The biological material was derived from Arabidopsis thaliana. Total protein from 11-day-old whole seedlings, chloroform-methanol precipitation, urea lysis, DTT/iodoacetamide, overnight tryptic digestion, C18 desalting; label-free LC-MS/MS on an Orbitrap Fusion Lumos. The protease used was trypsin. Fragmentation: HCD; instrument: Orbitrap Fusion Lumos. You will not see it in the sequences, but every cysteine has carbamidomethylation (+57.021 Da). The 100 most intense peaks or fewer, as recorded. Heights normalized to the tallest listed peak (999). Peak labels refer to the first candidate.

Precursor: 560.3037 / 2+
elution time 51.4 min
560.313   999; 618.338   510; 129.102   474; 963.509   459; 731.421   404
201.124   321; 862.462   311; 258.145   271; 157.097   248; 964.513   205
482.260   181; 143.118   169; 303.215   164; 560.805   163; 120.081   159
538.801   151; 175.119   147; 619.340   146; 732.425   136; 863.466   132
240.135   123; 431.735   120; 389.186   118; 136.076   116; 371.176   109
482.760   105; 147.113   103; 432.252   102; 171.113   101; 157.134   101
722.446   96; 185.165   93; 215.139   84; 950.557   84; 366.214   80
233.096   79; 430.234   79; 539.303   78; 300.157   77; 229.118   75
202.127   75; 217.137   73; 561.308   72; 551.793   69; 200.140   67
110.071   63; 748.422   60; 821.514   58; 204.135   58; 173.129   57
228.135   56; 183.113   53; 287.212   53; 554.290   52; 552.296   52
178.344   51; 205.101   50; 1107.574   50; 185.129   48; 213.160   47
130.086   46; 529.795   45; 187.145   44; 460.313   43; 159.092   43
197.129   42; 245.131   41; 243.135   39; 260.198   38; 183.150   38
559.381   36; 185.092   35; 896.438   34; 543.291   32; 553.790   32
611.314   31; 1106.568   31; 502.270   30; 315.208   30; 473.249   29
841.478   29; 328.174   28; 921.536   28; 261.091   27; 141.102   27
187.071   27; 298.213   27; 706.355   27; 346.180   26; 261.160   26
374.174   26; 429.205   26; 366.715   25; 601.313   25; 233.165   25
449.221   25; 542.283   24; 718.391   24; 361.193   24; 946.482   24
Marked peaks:
y1	175.12
y2	303.22
y4	618.34
y5	731.42
y5^2+	366.21
y6	862.46
y6^2+	431.74
y7	963.51
y7^2+	482.26
b1	157.10
b2	258.15
b3	389.19
b4	502.27
b7^2+	473.25
y4-NH3	601.31
y7-NH3	946.48
b2-H2O	240.14
b3-H2O	371.18
a1	129.10
a3	361.19
p-NH3^2+	551.79
internal TM-CO	205.10
internal MI-CO	217.14
internal TM	233.10
internal MI	245.13
internal TMI	346.18
imm. W	159.09
y5^2+ M+1	366.72
y7^2+ M+1	482.76
p-NH3^2+ M+1	552.30
y4 M+1	619.34
y5 M+1	732.43
y6 M+1	863.47
y7 M+1	964.51
Proposed peptides:
1. [Carbamyl]-ITMIWEKR | 0.90
Chemical formula: C50H82N14O13S
Bonds covered: 6 of 7
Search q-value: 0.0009